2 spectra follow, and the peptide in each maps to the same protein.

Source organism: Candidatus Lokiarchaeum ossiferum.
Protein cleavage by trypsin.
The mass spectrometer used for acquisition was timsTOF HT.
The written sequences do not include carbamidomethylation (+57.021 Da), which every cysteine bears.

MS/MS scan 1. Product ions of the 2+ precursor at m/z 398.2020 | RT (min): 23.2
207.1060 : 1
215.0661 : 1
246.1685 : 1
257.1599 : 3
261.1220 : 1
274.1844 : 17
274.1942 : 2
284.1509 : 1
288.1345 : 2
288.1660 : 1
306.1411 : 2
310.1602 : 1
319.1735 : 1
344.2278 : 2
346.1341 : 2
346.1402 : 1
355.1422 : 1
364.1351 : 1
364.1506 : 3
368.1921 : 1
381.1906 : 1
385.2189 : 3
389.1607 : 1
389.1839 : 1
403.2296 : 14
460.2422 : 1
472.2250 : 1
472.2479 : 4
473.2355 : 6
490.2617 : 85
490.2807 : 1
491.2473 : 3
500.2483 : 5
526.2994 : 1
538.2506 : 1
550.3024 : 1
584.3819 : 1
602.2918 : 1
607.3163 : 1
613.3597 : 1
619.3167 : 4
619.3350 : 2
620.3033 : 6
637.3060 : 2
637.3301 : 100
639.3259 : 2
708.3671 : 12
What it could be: {"SAFSEVR": "secure"}
Labelled peaks: 637.3301 -> y5; 490.2617 -> y4; 274.1844 -> y2; 403.2296 -> y3; 708.3671 -> y6; 620.3033 -> y5-NH3; 473.2355 -> y4-NH3; 619.3167 -> y5-H2O; 472.2479 -> y4-H2O; 385.2189 -> y3-H2O; 364.1506 -> int(FSE); 257.1599 -> y2-NH3; 288.1345 -> b3-H2O; 306.1411 -> b3; 310.1602 -> y5-H2O++; 346.1402 -> int(FSE-H2O)

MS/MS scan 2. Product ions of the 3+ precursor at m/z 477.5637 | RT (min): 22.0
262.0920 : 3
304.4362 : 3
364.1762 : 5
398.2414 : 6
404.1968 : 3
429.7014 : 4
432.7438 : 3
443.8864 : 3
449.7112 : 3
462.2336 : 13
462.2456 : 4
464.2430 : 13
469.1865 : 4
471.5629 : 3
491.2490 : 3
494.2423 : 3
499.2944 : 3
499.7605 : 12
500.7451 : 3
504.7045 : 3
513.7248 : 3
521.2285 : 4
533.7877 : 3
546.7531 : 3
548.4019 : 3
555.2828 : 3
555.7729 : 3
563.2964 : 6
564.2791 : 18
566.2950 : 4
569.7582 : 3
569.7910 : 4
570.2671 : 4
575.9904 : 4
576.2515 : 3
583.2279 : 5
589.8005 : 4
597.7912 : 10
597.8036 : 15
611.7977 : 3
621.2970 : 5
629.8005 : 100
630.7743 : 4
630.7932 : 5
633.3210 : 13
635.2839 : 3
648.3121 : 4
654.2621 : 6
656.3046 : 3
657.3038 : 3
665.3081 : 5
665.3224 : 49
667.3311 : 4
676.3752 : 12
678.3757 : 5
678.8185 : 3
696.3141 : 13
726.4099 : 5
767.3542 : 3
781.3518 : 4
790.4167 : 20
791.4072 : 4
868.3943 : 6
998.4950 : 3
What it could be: {"TAMEAHNITPM[Oxidation]AK": "secure"}
Labelled peaks: 629.8005 -> y11++; 665.3224 -> y12++; 790.4167 -> y7; 564.2791 -> y10++; 597.8036 -> y11-CH4SO++; 464.2430 -> y8++; 633.3210 -> y12-CH4SO++; 462.2336 -> y4; 499.7605 -> y9++; 676.3752 -> y6; 868.3943 -> b8; 398.2414 -> y4-CH4SO; 563.2964 -> y5; 621.2970 -> y11-NH3++; 469.1865 -> int(MEAH); 471.5629 -> precursor-H2O+++; 555.7729 -> y10-NH3++; 555.2828 -> y10-H2O++; 998.4950 -> y9; 491.2490 -> y9-NH3++; 443.8864 -> y12+++; 656.3046 -> y12-H2O++

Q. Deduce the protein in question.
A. 3-ketoacyl-CoA thiolase (NEF87_001314, A0ABY6HRC0).

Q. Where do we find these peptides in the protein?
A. SAFSEVR (28-34), TAMEAHNITPMAK (305-317).

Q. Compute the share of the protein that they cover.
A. Of the 437 residues in the protein, the peptides cover 20, or 5%.